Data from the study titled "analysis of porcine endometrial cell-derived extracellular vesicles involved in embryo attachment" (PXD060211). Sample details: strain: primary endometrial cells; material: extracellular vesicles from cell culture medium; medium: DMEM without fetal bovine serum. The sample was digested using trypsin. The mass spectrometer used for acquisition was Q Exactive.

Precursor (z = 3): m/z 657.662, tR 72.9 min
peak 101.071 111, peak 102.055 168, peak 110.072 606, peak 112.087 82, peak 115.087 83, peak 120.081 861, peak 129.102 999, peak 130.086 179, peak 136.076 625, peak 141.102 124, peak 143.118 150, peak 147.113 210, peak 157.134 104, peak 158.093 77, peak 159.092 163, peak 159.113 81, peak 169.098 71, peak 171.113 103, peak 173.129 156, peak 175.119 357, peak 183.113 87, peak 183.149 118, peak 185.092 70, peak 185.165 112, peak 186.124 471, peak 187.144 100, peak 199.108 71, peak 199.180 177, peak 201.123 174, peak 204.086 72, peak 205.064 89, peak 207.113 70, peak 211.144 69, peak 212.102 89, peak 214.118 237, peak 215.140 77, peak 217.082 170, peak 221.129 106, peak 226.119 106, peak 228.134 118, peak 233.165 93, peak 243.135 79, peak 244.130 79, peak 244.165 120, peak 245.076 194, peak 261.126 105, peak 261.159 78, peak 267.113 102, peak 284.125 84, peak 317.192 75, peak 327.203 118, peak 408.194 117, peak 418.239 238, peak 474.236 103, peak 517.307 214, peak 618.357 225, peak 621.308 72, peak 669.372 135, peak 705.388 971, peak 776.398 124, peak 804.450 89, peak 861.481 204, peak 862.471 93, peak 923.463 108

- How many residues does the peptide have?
  Residue count: 19.

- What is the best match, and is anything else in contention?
  NVIM[+15.9949]FLGDGM[+15.9949]GVSTVTAAR [99%]

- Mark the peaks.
  y1 at 175.119, y3 at 317.192, y4 at 418.239, y5 at 517.307, y6 at 618.357, y7 at 705.388, y8 at 804.450, y9 at 861.481, b2 at 214.118, b3 at 327.203, b4 at 474.236, b5 at 621.308, y1-NH3 at 158.093, a2 at 186.124, int GVS-H2O at 226.119, int GVS at 244.130, int IM[+15.9949]F at 408.194, imm. R-NH3 at 112.087, imm. F at 120.081

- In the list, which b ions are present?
  b2, b3, b4 and b5.

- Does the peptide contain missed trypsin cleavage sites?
  None present.

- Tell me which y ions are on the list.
  y1, y3, y4, y5, y6, y7, y8 and y9.

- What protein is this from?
  Alkaline phosphatase (ALPL, A0A8D1WF37), residues 364 to 382 (not unique: other genes encoding it, 6).